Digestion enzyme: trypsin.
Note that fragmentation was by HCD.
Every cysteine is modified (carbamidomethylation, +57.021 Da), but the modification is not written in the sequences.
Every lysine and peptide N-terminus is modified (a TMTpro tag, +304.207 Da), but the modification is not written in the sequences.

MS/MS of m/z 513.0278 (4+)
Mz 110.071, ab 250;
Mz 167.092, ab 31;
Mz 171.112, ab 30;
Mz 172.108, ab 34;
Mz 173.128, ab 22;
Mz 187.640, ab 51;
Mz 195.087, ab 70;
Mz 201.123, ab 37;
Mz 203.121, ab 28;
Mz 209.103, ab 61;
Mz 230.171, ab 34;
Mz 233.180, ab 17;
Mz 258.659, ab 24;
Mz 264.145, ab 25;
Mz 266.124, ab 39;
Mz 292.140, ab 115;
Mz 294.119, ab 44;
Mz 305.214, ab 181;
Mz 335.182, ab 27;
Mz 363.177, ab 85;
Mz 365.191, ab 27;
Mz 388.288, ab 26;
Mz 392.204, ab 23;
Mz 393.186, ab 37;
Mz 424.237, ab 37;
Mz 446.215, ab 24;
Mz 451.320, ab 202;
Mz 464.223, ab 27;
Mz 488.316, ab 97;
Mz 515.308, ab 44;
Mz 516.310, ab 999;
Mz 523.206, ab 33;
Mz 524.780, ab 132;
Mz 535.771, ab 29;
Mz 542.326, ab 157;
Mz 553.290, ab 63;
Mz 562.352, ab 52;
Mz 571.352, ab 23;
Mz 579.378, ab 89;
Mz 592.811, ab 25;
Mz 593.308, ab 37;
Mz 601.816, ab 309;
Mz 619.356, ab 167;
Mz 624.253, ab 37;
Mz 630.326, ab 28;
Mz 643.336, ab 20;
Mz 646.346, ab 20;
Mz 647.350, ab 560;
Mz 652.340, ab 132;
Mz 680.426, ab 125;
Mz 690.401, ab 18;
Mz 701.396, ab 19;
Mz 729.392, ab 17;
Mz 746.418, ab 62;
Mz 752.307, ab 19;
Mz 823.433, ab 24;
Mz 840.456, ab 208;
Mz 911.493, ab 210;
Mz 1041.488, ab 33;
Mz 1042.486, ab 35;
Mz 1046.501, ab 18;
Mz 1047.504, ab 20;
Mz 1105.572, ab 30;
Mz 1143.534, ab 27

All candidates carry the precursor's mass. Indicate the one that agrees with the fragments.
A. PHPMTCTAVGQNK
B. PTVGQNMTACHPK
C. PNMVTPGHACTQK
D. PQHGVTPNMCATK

C. Tally of matched b and y ions: 1 for A, 1 for B, 13 for C and 1 for D.

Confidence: high
Peak identities:
- y1, 451.320
- y2, 579.378
- y3, 680.426
- y4, 840.456
- y5, 911.493
- y6(2+), 524.780
- y7, 1105.572
- y7(2+), 553.290
- y8(2+), 601.816
- y9(2+), 652.340
- b2, 516.310
- b3, 647.350
- b4, 746.418
- y2-NH3, 562.352
- y4-NH3, 823.433
- y8-H2O(2+), 592.811
- y8-NH3(2+), 593.308
- y9-H2O(2+), 643.336
- b3-NH3, 630.326
- b4-NH3, 729.392
- a2, 488.316
- a3, 619.356
- int GH-CO, 167.092
- int VT-CO, 173.128
- int GH, 195.087
- int VT, 201.123
- int HA, 209.103
- int GHA, 266.124
- int PGH, 292.140
- int PGHA, 363.177
- int TPGH, 393.186
- int PGHAC, 523.206
- int PGHACT, 624.253
- H immonium, 110.071
- tag ion, 305.214